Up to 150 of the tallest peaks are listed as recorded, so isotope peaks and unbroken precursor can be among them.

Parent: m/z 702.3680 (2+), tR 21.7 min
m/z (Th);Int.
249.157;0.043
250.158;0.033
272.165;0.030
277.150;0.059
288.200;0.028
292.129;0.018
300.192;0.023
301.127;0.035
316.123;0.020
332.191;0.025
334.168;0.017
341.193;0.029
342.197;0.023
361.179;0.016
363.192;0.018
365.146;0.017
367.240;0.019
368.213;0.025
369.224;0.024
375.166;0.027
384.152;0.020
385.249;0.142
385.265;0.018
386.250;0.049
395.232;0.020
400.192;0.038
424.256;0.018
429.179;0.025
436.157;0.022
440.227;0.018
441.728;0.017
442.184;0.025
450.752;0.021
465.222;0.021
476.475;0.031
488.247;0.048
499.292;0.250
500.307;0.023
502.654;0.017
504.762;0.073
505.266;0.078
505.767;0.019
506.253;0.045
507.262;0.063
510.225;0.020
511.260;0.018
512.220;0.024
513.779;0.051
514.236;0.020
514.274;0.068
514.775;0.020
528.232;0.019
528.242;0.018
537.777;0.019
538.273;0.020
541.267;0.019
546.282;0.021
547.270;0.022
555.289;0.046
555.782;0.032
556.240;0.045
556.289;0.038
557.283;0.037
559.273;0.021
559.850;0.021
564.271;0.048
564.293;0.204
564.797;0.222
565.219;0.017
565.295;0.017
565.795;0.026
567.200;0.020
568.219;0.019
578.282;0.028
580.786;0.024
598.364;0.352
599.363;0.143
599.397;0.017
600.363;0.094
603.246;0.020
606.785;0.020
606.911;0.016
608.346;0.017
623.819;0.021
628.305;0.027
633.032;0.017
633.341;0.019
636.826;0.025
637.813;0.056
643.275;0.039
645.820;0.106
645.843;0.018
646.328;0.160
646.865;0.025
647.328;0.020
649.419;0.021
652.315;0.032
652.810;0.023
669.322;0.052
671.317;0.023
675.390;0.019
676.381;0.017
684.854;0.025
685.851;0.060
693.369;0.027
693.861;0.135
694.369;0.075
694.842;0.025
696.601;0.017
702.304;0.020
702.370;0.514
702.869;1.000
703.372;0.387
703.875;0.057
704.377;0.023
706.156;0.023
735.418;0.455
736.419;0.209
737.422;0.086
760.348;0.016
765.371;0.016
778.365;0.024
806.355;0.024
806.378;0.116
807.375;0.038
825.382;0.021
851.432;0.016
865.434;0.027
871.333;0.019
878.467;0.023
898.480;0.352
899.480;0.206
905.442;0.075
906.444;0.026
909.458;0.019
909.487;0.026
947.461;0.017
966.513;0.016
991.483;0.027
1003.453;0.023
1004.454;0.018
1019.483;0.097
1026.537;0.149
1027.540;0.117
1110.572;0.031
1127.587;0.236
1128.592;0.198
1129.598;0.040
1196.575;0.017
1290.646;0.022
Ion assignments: precursor++ 702.370; y(6) 735.418; y(7) 898.480; y(5) 598.364; y(4) 499.292; y(9) 1127.587; y(9)++ isotope 564.797; y(6) isotope 736.419; y(7) isotope 899.480; y(9)++ 564.293; y(9) isotope 1128.592; y(8) 1026.537; y(5) isotope 599.363; y(3) 385.249; precursor-NH3++ 693.861; y(8) isotope 1027.540; b(6) 806.378; y(10)++ 645.820; b(8) 1019.483; y(5) 2nd isotope 600.363; y(6) 2nd isotope 737.422; y(8)-NH3++ 505.266; precursor-NH3++ isotope 694.369; b(7) 905.442; b(2) 277.150; b(5) 669.322; y(8)++ 513.779; y(3) isotope 386.250; b(4)-H2O 488.247; y(9)-H2O++ 555.289; b(4) 506.253; a(2) 249.157; y(9) 2nd isotope 1129.598; y(9)-NH3++ isotope 556.289; b(6) isotope 807.375; YHV internal 400.192; YH internal 301.127; y(9)-NH3++ 555.782; y(9)-NH3 1110.572; y(2) 288.200; a(8) 991.483; precursor-H2O++ 693.369; b(7) isotope 906.444; y(10)-H2O++ 636.826; y(6)++ 368.213; y(10) 1290.646; YHVN internal 514.236; y(3)-H2O 367.240; y(8)-NH3++ isotope 505.767; y(9)++ 2nd isotope 565.295
Putative IDs: {"LYTQYHVNPLR": "99%"}
Modifications: none | Calculated mass: 1402.7357 Da | Error: -10.2 ppm | Bond coverage: 9 of 10 | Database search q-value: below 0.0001 | Residues whose order the peaks leave open: L10-R11

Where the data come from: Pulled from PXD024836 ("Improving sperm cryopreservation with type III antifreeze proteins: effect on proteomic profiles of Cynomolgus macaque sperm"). Washed sperm were sonicated in lysis buffer, and protein was quantified by BCA and digested with trypsin. Peptides were separated on a 25 cm C18 column with a nanoElute UHPLC and analysed label-free on a timsTOF Pro in PASEF mode. The sample: organism: Macaca fascicularis; material: sperm. The peptides come from proteins digested with trypsin. Run on timsTOF Pro.